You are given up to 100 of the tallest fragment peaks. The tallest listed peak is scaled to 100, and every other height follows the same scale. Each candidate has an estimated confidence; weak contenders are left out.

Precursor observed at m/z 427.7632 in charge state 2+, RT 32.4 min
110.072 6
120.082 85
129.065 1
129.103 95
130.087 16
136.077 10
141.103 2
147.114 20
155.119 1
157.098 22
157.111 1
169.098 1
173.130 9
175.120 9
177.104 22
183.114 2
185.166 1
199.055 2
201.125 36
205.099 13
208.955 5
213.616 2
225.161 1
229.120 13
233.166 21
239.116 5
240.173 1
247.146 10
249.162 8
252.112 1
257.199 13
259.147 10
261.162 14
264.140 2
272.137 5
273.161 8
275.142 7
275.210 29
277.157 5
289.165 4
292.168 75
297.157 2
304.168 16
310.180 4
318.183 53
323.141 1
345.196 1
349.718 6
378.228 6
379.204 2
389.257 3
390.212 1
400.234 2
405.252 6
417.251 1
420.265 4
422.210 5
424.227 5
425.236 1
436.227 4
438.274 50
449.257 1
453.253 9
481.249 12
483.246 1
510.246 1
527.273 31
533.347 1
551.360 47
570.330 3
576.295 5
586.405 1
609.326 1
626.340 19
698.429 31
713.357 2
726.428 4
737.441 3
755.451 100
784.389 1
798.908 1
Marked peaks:
  147.11 y1 +K
  275.21 y2 +K
  438.27 y3 +Y
  551.36 y4 +L
  698.43 y5 +F
  349.72 y5++
  755.45 y6 +G
  378.23 y6++
  157.10 b2 +VG
  304.17 b3 +F
  417.25 b4 +L
  130.09 y1-NH3
  257.20 y2-H2O
  420.27 y3-H2O
  533.35 y4-H2O
  129.10 a2
  389.26 a4
  177.10 int. GF-CO
  205.10 int. GF
  233.17 int. FL-CO
  249.16 int. LY-CO
  261.16 int. FL
  277.16 int. LY
  292.17 int. YK
  318.18 int. GFL
  405.25 int. LYK
  424.23 int. FLY
  481.25 int. GFLY
  120.08 imm(F)
  136.08 imm(Y)
Assignment: VGFLYKK
Confidence in the match: 99%
Calculated monoisotopic mass: 853.5062 Da
Mass error: +6.6 ppm
Cleavages seen: 6 of 6
Protein's organism: Homo sapiens
Precursor neutral mass: 853.512 Da

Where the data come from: Sample origin: Homo sapiens. The protein sample was treated with trypsin for digestion. For these spectra the fragmentation method was HCD.